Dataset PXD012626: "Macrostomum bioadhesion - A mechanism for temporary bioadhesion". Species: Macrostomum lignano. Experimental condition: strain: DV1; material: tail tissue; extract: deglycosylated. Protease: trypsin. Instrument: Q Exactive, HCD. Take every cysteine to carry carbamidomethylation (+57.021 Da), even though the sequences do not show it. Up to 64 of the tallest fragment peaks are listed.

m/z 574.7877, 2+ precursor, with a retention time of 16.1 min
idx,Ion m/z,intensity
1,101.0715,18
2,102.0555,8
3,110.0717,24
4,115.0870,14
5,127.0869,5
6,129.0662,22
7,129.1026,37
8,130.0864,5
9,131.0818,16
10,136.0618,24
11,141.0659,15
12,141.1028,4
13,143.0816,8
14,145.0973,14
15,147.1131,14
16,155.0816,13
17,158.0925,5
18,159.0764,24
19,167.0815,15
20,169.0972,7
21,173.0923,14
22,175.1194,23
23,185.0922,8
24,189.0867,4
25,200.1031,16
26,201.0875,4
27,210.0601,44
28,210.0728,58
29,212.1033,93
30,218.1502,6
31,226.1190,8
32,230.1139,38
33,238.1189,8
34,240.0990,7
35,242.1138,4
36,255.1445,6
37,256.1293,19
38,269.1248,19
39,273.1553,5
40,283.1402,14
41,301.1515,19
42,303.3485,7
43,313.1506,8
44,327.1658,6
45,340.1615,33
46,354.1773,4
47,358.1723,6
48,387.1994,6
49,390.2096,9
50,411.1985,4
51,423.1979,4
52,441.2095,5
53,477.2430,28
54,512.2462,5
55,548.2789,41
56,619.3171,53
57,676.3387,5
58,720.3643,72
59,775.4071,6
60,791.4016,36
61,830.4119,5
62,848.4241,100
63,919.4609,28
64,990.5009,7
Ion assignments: y1 +R 175.1194, y4 +ASG 390.2096, y5 +S 477.2430, y6 +A 548.2789, y7 +A 619.3171, y8 +T 720.3643, y9 +A 791.4016, y10 +G 848.4241, y11 +A 919.4609, y12 +A 990.5009, b2 +AS 159.0764, b3 +A 230.1139, b4 +A 301.1515, b5 +G 358.1723, y1-NH3 158.0925, y9-H2O++ 387.1994, b2-H2O 141.0659, b3-H2O 212.1033, b4-H2O 283.1402, b5-H2O 340.1615, b6-H2O 411.1985, b7-H2O 512.2462, a2 131.0818, a4 273.1553, int AG-CO 101.0715, int AA-CO 115.0870, int AG 129.0662, int AA 143.0816, int AT-CO 145.0973, int AT-H2O 155.0816, int AT 173.0923, int AAG 200.1031
Likeliest peptide: ASAAGATAASASGR, probability 0.99
Mods: none
Chemical formula: C44H77N17O19
Theoretical neutral mass: 1147.5582 Da
Precursor mass error: +2.3 ppm
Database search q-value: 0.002
Peptide ends: one end was not made by the enzyme
Order not fixed by the main ion series: A1-S2, A11-G13